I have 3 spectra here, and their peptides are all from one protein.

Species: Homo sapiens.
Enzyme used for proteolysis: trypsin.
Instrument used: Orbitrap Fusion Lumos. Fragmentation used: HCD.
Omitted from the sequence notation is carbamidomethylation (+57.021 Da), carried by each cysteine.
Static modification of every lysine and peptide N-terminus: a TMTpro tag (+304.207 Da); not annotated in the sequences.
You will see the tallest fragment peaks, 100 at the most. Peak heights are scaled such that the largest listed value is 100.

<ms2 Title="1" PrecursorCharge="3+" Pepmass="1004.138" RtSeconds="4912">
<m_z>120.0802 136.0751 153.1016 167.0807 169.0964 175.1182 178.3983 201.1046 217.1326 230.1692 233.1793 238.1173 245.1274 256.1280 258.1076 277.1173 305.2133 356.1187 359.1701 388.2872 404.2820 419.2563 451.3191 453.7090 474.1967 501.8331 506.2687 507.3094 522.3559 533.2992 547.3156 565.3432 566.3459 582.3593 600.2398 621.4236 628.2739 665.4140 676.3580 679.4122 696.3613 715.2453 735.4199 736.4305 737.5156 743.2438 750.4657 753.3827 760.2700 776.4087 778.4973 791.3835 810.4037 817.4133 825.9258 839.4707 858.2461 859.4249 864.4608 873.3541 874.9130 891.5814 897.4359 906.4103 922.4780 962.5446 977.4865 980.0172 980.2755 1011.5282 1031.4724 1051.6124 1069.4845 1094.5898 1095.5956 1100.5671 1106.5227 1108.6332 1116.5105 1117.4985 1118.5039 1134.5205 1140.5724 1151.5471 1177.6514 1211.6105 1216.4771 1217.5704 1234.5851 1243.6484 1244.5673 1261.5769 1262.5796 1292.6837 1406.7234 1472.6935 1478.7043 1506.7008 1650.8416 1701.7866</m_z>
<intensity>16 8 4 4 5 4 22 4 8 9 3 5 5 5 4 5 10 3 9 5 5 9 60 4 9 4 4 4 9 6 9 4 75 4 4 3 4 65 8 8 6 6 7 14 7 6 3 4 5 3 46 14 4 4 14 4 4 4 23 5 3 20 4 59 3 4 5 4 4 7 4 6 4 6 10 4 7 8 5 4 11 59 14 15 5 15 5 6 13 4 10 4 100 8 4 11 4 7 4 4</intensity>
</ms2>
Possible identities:
1. NQEDDVEQPFNDS(ph)GCLLVDK	near certain, 99%
Annotated peaks: 1262.58 [b8]; 566.35 [y2]; 665.41 [y3]; 451.32 [y1]; 906.41 [b5]; 1134.52 [b7]; 778.50 [y4]; 891.58 [y5]; 120.08 [imm. F]; 791.38 [b4]; 825.93 [y12-H3PO4²⁺]; 1234.59 [a8]; 1244.57 [b8-H2O]; 305.21 [intact tag]; 474.20 [PFND internal]; 547.32 [b2]; 419.26 [b1]; 359.17 [PFN internal]; 676.36 [b3]; 1292.68 [y9-H3PO4]; 1108.63 [y7]; 217.13 [PF-CO internal]; 1106.52 [a7]; 1506.70 [b10]; 1051.61 [y6]; 245.13 [PF internal]; 1177.65 [y8-H3PO4]; 1116.51 [b7-H2O]; 1650.84 [y12-H3PO4]; 1406.72 [y10-H3PO4]; 1478.70 [a10]; 1117.50 [b7-NH3]; 258.11 [QE internal]; 874.91 [y12²⁺]

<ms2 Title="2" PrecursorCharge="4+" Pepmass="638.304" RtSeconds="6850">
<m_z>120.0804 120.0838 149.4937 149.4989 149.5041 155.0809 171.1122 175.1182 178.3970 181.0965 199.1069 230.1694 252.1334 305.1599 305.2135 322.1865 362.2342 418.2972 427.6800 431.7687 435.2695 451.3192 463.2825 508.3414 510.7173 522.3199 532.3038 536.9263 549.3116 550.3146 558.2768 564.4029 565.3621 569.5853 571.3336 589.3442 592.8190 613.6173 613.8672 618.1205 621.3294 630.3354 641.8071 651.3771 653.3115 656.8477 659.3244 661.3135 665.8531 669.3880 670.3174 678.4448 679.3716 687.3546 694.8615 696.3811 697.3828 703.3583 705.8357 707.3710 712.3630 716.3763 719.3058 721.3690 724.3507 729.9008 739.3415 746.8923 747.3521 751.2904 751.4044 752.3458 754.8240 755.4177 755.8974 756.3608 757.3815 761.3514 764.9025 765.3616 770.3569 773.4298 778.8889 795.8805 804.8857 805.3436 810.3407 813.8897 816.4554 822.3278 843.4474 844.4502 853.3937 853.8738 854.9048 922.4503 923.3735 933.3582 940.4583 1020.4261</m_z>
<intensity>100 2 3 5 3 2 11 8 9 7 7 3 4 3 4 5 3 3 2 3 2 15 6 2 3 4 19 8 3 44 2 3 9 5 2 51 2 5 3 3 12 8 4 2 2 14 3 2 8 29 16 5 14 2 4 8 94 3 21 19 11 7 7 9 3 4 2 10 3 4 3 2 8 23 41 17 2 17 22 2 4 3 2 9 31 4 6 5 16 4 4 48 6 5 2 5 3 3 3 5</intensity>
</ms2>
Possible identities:
1. GTSFFPTAGGFRS(ph)PS(ph)PGLFR	near certain, 99%
Annotated peaks: 120.08 [imm. F]; 697.38 [b4]; 589.34 [y5]; 844.45 [b5]; 550.31 [b3]; 804.89 [y15-H3PO4²⁺]; 669.39 [a4]; 755.42 [y7-H3PO4]; 705.84 [y13-H3PO4²⁺]; 532.30 [b3-H2O]; 756.36 [y14-H3PO4²⁺]; 670.32 [y12-H3PO4²⁺]; 816.46 [a5]; 679.37 [b4-H2O]; 171.11 [GL internal]; 754.82 [y13²⁺]; 175.12 [y1]; 181.10 [PT-H2O internal]; 199.11 [PT internal]; 719.31 [y12²⁺]; 853.39 [y7]; 463.28 [b2]; 569.59 [y15³⁺]; 853.87 [y15²⁺]; 322.19 [y2]; 641.81 [y11-H3PO4²⁺]; 805.34 [y14²⁺]; 522.32 [a3]; 305.21 [intact tag]; 362.23 [b1]; 305.16 [y2-NH3]; 155.08 [PG internal]; 435.27 [y3]

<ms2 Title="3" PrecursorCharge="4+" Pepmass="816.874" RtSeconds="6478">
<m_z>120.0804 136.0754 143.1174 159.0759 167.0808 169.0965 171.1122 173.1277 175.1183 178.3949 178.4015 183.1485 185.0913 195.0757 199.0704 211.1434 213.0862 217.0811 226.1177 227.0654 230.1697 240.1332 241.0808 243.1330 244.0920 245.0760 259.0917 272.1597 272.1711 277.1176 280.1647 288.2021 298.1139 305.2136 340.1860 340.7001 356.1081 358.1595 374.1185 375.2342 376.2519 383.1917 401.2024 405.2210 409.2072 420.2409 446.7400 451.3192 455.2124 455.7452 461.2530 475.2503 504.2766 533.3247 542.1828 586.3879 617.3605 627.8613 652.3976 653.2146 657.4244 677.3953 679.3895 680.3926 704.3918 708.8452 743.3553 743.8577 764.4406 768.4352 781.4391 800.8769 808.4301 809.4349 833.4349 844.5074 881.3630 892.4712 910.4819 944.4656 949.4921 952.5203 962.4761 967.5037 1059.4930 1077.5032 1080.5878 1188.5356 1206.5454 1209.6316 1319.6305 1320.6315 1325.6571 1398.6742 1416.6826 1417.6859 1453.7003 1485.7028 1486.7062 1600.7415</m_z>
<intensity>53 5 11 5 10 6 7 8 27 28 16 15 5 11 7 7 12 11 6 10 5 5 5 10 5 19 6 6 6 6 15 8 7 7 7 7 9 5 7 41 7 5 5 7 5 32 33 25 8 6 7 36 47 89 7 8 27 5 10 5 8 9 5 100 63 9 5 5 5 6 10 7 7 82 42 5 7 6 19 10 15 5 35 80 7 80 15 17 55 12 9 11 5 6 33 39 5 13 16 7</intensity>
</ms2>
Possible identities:
1. DLFETGLEDENNS(ph)PLEDEESLESIR	near certain, 99%
Annotated peaks: 680.39 [b3]; 533.32 [b2]; 809.43 [b4]; 1077.50 [y9]; 967.50 [b6]; 704.39 [y6]; 1206.55 [y10]; 120.08 [imm. F]; 504.28 [y4]; 833.43 [y7]; 375.23 [y3]; 1417.69 [y12+i]; 962.48 [y8]; 1416.68 [y12]; 420.24 [b1]; 617.36 [y5]; 175.12 [y1]; 245.08 [ED internal]; 910.48 [b5]; 1188.54 [y10-H2O]; 1486.71 [y13-H3PO4+i]; 1080.59 [b7]; 183.15 [PL-CO internal]; 949.49 [b6-H2O]; 1485.70 [y13-H3PO4]; 1209.63 [b8]; 217.08 [ES internal]; 143.12 [GL-CO internal]; 1320.63 [y11+i]; 227.07 [ED-H2O internal]; 781.44 [a4]; 652.40 [a3]; 243.13 [LE internal]; 944.47 [y8-H2O]; 1319.63 [y11]; 708.85 [y12²⁺]; 356.11 [EDE-H2O internal]; 288.20 [y2]; 455.21 [PLED internal]; 199.07 [ES-H2O internal]; 374.12 [EDE internal]; 211.14 [PL internal]; 1059.49 [y9-H2O]; 340.19 [PLE internal]; 305.21 [intact tag]; 171.11 [GL internal]; 277.12 [FE internal]; 1398.67 [y12-H2O]; 259.09 [EE internal]; 272.16 [TGL internal]; 892.47 [b5-H2O]; 241.08 [EE-H2O internal]; 743.86 [y13-H3PO4²⁺+i]; 159.08 [TG internal]; 401.20 [ETGL internal]; 244.09 [EN internal]; 358.16 [LED internal]; 743.36 [y13-H3PO4²⁺]; 1453.70 [b10]

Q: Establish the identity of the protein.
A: Claspin (CLSPN, Q9HAW4).

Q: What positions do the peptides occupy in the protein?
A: NQEDDVEQPFNDSGCLLVDK (193-212), DLFETGLEDENNSPLEDEESLESIR (213-237), GTSFFPTAGGFRSPSPGLFR (796-815).

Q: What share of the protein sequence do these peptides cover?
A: 5%, that is 65 of 1339 residues.